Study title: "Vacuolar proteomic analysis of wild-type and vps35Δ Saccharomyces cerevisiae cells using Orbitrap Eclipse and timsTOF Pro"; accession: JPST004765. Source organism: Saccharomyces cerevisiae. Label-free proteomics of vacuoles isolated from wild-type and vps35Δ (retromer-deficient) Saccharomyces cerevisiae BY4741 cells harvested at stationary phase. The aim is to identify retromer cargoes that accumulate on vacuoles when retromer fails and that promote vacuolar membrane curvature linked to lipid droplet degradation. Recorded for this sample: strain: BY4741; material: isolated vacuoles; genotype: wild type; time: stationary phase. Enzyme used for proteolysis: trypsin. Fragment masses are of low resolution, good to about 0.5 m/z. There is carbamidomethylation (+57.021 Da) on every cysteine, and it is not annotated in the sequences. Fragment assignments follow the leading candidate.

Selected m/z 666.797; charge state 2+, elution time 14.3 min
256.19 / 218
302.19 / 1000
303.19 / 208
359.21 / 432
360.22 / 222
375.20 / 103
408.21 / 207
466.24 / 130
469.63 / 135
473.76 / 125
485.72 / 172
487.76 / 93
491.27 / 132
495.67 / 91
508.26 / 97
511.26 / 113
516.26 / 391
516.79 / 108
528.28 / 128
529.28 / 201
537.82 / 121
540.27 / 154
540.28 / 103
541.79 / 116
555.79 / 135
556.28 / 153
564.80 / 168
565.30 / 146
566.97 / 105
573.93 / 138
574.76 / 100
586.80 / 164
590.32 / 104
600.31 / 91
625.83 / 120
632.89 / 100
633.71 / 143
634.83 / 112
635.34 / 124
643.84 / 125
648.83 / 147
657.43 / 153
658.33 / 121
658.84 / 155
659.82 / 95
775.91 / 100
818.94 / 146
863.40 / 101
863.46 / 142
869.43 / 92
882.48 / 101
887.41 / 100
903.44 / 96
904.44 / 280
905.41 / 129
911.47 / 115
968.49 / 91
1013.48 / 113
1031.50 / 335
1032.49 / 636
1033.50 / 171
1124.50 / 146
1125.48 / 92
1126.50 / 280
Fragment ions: y2 +PW at 302.19; y3 +G at 359.21; b5 at 556.28; b8 +ISM[+15.9949] at 903.44; b10 +AG at 1031.50; b10++ at 516.26; b10-H2O at 1013.48; a5 at 528.28
Ranked matches:
  TTTDHISM[+15.9949]AGPW, 0.99
Matched intensity: 25%
Cleavages seen: 4 of 11
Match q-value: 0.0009
Organism: Saccharomyces cerevisiae
Order taken from the database: T1-H5, I6-M8, P11-W12